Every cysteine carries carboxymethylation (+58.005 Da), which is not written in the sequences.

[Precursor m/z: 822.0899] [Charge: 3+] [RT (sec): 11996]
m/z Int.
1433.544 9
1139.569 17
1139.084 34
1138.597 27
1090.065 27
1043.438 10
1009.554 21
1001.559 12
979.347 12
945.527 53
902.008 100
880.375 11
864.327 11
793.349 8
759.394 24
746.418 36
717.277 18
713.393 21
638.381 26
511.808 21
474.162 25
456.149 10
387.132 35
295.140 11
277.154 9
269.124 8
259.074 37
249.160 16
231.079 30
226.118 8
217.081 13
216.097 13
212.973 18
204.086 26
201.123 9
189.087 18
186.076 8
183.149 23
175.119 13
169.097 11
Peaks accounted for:
175.119	y_1
189.087	b_2
201.123	int. IS
216.097	int. QS
217.081	int. SE
231.079	int. PC-28
259.074	int. PC
387.132	int. PCQ
511.808	y_9^2
638.381	y_12^2
746.418	y_14^2
759.394	y_21^3
902.008	y_17^2
945.527	y_18^2
1009.554	y_19^2
1043.438	b_10-17
1090.065	y_20^2
1138.597	y_21^2
ID: TSPCQSPTISEGPVPSLPIRPSR (confidence 90%)
Modified residues: only the fixed ones
Calculated mass: 2463.2428 Da
Cleavages seen: 9 of 22
Neutral mass: 2463.248 Da
Order taken from the database: T1-S2, P7-I9, S10-E11, G12-V14, P15-S22

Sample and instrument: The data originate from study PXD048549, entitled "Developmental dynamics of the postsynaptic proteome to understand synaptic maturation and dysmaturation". The study's record names Callithrix jacchus and Mus musculus. The study tracks how the protein composition of the postsynaptic density changes during brain development in mice (2 to 12 weeks) and common marmosets (0 to 24 months) using label-free proteomics of purified postsynaptic density fractions. This dataset holds a single marmoset brain run, so it supports no within-dataset comparison. Proteins were cut into peptides with trypsin. MS/MS on Q Exactive HF-X, fragmentation by HCD.